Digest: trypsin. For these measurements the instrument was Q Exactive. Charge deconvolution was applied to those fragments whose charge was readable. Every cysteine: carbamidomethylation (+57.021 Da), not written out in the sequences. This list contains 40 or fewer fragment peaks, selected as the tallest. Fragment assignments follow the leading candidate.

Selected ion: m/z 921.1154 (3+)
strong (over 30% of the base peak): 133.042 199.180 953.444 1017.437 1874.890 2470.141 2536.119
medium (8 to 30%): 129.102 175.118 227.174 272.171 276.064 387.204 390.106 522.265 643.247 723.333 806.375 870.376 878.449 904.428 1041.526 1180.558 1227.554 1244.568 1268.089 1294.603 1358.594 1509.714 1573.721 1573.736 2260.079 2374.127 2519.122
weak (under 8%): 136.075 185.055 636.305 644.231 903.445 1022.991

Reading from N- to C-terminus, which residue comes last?
Arginine, symbol R.

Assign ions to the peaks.
y1+: 175.12
y2+: 272.17
y4+: 522.27
y5+: 636.31
y6+: 723.33
y7+: 870.38
y8+: 1017.44
y10+: 1244.57
y11+: 1358.59
y13+: 1573.74
y16+: 1874.89
y18++: 1022.99
y20+: 2260.08
y22++: 1268.09
b2+: 227.17
b3+: 387.20
y7-CH4SO+: 806.38
y8-CH4SO+: 953.44
y10-NH3+: 1227.55
y11-CH4SO+: 1294.60
a2+: 199.18
int(CD): 276.06
int(CDN): 390.11
imm C(cam): 133.04
imm Y: 136.08

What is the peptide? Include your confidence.
IICDNTGITTVSKNNIFM[+15.9949]SNSYPR (99%)

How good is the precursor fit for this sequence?
Error in ppm: +1.2 (calculated m/z 921.1143).

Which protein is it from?
Myeloperoxidase (MPO, P05164), residues 702 to 725.

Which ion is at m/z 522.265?
m/z 522.265 is labelled y4+, which refers to the last 4 residues (SYPR), charge 1+.